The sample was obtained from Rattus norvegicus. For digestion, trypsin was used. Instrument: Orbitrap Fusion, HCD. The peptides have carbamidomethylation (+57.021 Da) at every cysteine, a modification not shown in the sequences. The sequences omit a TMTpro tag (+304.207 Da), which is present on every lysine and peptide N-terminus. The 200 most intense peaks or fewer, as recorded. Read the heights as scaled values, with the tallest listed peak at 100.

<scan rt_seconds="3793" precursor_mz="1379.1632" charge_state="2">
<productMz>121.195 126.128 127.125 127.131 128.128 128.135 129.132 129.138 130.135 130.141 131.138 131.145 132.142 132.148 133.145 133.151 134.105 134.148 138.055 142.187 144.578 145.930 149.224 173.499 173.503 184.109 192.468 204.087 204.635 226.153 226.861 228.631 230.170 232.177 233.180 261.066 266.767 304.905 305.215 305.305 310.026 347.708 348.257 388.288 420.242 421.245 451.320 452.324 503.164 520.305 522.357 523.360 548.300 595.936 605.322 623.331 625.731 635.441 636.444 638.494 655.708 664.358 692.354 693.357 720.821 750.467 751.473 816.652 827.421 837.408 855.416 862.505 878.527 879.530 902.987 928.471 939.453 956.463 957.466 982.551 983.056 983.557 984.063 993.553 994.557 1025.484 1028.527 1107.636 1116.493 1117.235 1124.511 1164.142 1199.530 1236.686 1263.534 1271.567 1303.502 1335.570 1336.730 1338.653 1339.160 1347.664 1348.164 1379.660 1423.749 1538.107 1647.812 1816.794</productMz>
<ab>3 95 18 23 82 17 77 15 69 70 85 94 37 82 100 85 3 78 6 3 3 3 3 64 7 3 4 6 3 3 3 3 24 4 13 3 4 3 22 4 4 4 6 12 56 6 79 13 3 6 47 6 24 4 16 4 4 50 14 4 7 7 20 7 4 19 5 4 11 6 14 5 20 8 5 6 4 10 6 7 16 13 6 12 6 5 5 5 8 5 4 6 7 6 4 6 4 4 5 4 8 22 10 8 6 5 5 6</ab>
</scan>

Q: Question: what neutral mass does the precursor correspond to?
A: 2756.312 Da. Working: subtract the proton mass 1.00728 from the m/z, then multiply by 2.

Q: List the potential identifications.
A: DQGSYTCM(+15.99)ASTELDQDLAK, confident

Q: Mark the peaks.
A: [(451.320, "y1"), (522.357, "y2"), (635.441, "y3"), (750.467, "y4"), (878.527, "y5"), (993.553, "y6"), (1336.730, "y9"), (1423.749, "y10"), (420.242, "b1"), (548.300, "b2"), (605.322, "b3"), (692.354, "b4"), (855.416, "b5"), (956.463, "b6"), (1116.493, "b7"), (1263.534, "b8"), (837.408, "b5-H2O"), (1199.530, "b8-CH4SO"), (520.305, "a2"), (664.358, "a4"), (827.421, "a5"), (928.471, "a6"), (305.215, "cleaved tag"), (126.128, "reporter ion"), (127.125, "reporter ion"), (127.131, "reporter ion"), (128.128, "reporter ion"), (128.135, "reporter ion"), (129.132, "reporter ion"), (129.138, "reporter ion"), (130.135, "reporter ion"), (130.141, "reporter ion"), (131.138, "reporter ion"), (131.145, "reporter ion"), (132.142, "reporter ion"), (132.148, "reporter ion"), (133.145, "reporter ion"), (133.151, "reporter ion"), (134.148, "reporter ion"), (421.245, "b1 iso1"), (452.324, "y1 iso1"), (523.360, "y2 iso1"), (636.444, "y3 iso1"), (693.357, "b4 iso1"), (751.473, "y4 iso1"), (879.530, "y5 iso1"), (957.466, "b6 iso1"), (994.557, "y6 iso1")]